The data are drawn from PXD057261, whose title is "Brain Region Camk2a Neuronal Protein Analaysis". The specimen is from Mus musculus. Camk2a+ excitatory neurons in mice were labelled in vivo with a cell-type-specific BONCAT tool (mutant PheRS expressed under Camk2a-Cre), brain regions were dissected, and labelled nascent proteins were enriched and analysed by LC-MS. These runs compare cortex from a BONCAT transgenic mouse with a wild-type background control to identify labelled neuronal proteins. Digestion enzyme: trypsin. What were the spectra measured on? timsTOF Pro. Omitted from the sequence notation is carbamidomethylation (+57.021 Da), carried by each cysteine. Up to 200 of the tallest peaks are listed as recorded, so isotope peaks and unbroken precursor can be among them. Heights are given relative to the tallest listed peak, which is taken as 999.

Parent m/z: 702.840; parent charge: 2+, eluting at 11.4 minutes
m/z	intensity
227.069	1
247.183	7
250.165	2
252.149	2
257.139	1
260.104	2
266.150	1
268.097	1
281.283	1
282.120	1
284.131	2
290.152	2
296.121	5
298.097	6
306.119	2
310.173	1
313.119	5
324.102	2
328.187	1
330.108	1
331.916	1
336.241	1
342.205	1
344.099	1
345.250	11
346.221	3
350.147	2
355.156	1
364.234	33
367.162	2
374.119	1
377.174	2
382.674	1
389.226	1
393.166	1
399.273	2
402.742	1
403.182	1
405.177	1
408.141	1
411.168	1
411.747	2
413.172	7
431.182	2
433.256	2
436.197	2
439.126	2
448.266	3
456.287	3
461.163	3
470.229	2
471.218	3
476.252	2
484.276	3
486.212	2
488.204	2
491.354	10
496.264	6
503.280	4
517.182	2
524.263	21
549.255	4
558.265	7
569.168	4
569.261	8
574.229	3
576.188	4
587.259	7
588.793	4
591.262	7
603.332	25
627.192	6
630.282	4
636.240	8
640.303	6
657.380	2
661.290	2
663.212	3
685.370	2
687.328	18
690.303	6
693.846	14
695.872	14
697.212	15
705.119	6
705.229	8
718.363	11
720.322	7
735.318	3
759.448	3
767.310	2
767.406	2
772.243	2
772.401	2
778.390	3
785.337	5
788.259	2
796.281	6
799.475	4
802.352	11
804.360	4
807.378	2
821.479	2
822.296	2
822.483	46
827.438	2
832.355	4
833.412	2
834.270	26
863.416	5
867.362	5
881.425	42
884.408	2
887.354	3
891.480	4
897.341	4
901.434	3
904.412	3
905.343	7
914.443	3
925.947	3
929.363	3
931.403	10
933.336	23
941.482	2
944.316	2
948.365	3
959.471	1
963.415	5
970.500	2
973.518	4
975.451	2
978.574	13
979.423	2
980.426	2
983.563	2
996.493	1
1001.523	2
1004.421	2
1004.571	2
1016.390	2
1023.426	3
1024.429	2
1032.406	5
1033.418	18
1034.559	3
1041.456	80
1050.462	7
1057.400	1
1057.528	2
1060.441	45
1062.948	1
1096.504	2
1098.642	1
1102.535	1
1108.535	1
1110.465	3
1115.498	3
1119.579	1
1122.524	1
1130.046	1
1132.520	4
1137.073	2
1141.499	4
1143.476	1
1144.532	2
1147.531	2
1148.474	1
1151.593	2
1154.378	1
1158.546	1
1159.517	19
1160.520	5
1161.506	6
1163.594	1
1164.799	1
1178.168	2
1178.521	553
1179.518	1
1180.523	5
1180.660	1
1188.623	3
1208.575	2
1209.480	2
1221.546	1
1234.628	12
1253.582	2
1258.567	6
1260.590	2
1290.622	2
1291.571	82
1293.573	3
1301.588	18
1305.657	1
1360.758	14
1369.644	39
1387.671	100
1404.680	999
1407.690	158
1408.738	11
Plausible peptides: {"LIHCYDEEVVK": "90%"}
Intensity explained: 65%
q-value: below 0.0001
Protein: C-Jun-amino-terminal kinase-interacting protein 3 (Mapk8ip3, Q9ESN9)
Assignments:
328.187,int EVV
336.241,a3
345.250,y3
346.221,b3-H2O
364.234,b3
374.119,int DEE
408.141,int YDE
439.126,int CYD
461.163,int HCY
524.263,b4
576.188,int HCYD
603.332,y5
687.328,b5
693.846,precursor-H2O++
718.363,y6
802.352,b6
863.416,y7-H2O
881.425,y7
931.403,b7
1041.456,y8
1060.441,b8
1141.499,b9-H2O
1159.517,b9
1160.520,b9 isotope
1178.521,y9
1179.518,y9 isotope
1258.567,b10
1404.680,precursor